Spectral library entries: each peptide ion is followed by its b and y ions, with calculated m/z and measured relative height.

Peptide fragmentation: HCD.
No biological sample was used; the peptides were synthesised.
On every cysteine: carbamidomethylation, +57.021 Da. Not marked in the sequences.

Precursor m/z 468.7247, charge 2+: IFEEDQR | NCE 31
175.119	9	y1
261.160	15	b2
303.178	53	y2
390.202	1	b3
412.183	4	y6++
418.204	8	y3
547.247	20	y4
676.290	100	y5
823.358	70	y6

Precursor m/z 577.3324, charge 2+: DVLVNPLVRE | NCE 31
148.060	7	y1
215.103	68	b2
304.162	10	y2
307.187	7	y5++
328.187	66	b3
364.208	8	y6++
403.230	5	y3
427.255	10	b4
470.285	1	y8++
516.314	3	y4
541.298	1	b5
613.367	72	y5
727.410	100	y6
826.478	51	y7
939.562	27	y8

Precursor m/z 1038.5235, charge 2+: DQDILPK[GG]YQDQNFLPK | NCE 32
147.113	3	y1
244.093	21	b2
244.166	40	y2
357.250	6	y3
359.120	100	b3
472.204	31	b4
504.318	3	y4
585.288	5	b5
697.857	1	y10++
746.383	54	y11++
802.925	8	y12++
861.446	6	y7
989.505	9	y8
1152.568	18	y9
1394.706	4	y10
1491.759	52	y11
1604.843	9	y12